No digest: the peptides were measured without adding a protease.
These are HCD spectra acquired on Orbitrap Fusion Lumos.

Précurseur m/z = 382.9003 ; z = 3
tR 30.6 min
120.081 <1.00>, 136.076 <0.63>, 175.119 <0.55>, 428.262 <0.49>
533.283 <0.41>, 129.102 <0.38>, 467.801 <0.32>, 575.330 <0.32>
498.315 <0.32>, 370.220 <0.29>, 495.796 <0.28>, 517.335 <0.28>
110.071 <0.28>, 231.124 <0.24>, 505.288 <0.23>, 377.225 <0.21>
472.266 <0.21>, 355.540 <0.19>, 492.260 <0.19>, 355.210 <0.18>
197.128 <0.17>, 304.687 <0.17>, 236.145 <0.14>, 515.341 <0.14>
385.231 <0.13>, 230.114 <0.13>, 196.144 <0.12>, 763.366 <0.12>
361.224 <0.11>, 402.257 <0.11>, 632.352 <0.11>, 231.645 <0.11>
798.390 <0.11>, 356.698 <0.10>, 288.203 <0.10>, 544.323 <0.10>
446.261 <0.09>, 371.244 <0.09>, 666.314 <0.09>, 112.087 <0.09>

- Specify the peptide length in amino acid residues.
  9 amino acid residues.

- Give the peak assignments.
  y1 +R 175.119
y3 +AR 402.257
y4 +L 515.341
y7^2 +NYV 446.261
y8^2 +V 495.796
b3 +RVN 370.220
b4 +Y 533.283
b5 +V 632.352
y3-NH3 385.231
y4-NH3 498.315
b2-NH3^2 120.081
a4 505.288
prec-NH3^3 377.225
immonium R-NH3 112.087
immonium Y 136.076

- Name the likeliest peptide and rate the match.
  RVNYVLARR 99%

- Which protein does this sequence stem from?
  RNA helicase aquarius (AQR, O60306), residues 897 to 905.

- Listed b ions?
  b3, b4 and b5.

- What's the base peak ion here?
  The peak at m/z 120.081 is b2-NH3^2: the first 2 residues (RV), charge 2+ after loss of ammonia.

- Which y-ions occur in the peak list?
  y1, y3, y4, y7 and y8.